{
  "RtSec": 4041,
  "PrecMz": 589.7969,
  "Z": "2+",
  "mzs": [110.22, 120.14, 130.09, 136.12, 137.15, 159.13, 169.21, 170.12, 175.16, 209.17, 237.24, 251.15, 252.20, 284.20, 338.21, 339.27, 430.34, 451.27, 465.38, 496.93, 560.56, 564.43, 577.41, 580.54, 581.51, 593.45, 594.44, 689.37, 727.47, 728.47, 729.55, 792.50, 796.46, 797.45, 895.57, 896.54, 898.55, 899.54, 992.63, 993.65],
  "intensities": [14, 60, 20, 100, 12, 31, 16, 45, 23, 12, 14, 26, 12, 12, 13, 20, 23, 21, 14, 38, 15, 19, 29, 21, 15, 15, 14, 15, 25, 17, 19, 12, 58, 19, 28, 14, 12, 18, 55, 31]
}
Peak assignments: 175.16 -> y_1, 338.21 -> y_2, 451.27 -> y_3, 580.54 -> y_4, 796.46 -> y_6, 895.57 -> y_7, 992.63 -> y_8, 496.93 -> y_8++, 284.20 -> b_2, 728.47 -> b_6, 136.12 -> Imm-Y, 797.45 -> y_6 13C, 896.54 -> y_7 13C, 993.65 -> y_8 13C
Interpretation: WPVSEEIYR
How sure: 0.99
Other contenders: none
Modifications: none
Elemental formula: C55H79N13O16
Matched intensity: 46%
Neutral mass: 1177.579 Da
Stretches of unproven order: S4-E5

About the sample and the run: The proteins had been digested by trypsin. Recorded with HCD fragmentation (instrument: Orbitrap Fusion). Fragment m/z values are accurate only to about 0.5.